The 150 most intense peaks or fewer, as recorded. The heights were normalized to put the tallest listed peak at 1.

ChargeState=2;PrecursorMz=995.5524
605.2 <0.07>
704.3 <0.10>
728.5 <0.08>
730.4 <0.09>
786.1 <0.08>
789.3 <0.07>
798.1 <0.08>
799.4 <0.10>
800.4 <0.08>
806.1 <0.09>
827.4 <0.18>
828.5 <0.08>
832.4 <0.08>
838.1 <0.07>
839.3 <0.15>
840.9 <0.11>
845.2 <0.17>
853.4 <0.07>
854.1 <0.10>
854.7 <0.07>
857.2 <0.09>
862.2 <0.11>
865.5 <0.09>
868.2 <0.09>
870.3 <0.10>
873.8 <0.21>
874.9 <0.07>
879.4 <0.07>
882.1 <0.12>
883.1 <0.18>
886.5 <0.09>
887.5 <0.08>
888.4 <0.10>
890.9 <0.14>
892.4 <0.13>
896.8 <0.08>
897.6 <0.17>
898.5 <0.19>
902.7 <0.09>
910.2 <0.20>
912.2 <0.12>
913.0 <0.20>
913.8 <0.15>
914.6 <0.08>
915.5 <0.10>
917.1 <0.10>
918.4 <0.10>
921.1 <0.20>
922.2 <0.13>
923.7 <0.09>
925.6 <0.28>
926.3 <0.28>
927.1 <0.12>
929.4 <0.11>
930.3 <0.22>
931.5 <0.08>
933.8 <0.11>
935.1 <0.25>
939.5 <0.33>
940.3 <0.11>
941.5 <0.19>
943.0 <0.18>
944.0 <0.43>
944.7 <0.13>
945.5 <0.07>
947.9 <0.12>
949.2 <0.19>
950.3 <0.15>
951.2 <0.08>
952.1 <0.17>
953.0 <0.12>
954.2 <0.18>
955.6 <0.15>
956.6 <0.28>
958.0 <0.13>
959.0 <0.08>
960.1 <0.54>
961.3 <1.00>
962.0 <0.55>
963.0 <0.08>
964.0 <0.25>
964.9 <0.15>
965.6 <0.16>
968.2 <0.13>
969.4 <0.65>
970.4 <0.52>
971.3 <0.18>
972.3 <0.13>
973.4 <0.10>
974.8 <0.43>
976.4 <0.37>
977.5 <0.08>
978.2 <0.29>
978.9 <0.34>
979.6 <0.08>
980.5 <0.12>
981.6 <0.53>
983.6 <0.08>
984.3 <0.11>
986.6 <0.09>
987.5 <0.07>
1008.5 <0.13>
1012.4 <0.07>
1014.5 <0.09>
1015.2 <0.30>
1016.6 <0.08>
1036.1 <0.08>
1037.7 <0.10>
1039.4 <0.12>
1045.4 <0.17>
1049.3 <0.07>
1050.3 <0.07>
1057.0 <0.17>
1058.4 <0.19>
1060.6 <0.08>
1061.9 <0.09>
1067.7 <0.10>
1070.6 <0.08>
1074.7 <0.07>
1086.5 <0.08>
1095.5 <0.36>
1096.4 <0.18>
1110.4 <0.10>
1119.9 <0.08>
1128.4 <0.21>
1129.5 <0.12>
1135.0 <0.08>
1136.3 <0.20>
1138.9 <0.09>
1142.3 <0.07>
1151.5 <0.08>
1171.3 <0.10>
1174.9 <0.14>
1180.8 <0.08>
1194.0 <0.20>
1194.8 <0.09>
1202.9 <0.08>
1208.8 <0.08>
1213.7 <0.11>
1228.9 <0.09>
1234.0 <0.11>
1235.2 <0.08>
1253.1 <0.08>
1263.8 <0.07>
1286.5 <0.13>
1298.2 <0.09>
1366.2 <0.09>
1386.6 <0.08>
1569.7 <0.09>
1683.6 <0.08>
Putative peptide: [+57.0215]-HILLAVANDEELNQLLK
Match probability: 30%
Other contenders: anything else (confidence 70%)
Neutral mass: 1989.090 Da
Peaks accounted for: 605.2 is b5, 704.3 is b6, 728.5 is y6, 1286.5 is y11, 1569.7 is y14

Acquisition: The sample: material: liver. Protease for the digest: trypsin. Fragmentation was done with CID. Fragment tolerance: 0.5 m/z.